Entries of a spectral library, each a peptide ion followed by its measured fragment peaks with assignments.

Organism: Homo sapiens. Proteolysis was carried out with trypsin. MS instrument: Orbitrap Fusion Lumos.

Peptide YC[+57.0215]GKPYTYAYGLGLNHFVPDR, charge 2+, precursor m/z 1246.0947
175.12,262 [y1] | 178.12,170 | 178.22,489 |
181.10,223 | 186.12,389 | 204.09,166 |
224.81,224 | 225.77,171 | 290.11,293 |
324.10,250 [b2] | 346.16,244 [internal-C[+57.0215]GK] | 387.20,579 [y3] |
423.22,288 | 454.07,200 | 770.39,243 [y6] |
860.78,225 | 873.74,215 | 1054.55,317 [y9] |
1074.52,485 | 1224.65,390 [y11] | 1229.52,548 |
1231.55,248 | 1238.09,226 | 1387.69,358 [y12] |
1388.67,233 | 1621.82,232 [y14] | 1622.82,306 [y14 isotope] |
1722.83,237 [y15] | 1723.88,278 | 1767.37,217 |
1982.95,683 [y17] | 1983.96,999 [y17 isotope]
Conf.: 0.99